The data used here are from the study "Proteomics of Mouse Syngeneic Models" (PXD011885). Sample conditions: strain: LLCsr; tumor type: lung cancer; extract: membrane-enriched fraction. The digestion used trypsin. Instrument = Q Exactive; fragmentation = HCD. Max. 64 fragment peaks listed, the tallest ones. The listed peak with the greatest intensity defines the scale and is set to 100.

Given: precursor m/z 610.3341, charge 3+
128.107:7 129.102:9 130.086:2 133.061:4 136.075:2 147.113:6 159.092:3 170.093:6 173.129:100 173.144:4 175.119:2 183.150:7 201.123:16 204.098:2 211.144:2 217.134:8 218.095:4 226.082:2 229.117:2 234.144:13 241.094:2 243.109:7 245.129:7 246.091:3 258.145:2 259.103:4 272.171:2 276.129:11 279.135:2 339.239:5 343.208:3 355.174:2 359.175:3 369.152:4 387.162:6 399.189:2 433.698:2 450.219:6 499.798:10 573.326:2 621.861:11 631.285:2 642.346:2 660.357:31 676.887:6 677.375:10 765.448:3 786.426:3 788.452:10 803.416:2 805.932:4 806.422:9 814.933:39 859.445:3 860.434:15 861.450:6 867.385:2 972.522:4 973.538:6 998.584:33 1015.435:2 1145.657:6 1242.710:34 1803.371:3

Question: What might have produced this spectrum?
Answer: SIGSNQPFPIKPLSESK
ID confidence: very strong, 99%

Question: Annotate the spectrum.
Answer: {"y1-18": 129.10, "y1-17": 130.09, "y1": 147.11, "a2": 173.13, "int PI-28": 183.15, "b2": 201.12, "int PI": 211.14, "int PF-28": 217.13, "y2": 234.14, "int GSN-18": 241.09, "int NQ": 243.11, "int PF": 245.13, "b3": 258.15, "int GSN": 259.10, "int PIK": 339.24, "int GSNQ": 387.16, "y4": 450.22, "y9^2+": 499.80, "y10^2+": 573.33, "y11^2+": 621.86, "y6-18": 642.35, "y6": 660.36, "y12-18^2+": 676.89, "y12-17^2+": 677.38, "y14^2+": 786.43, "y7": 788.45, "y15-18^2+": 805.93, "y15-17^2+": 806.42, "y15^2+": 814.93, "y9": 998.58, "y10": 1145.66, "y11": 1242.71}

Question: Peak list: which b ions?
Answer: b2 and b3.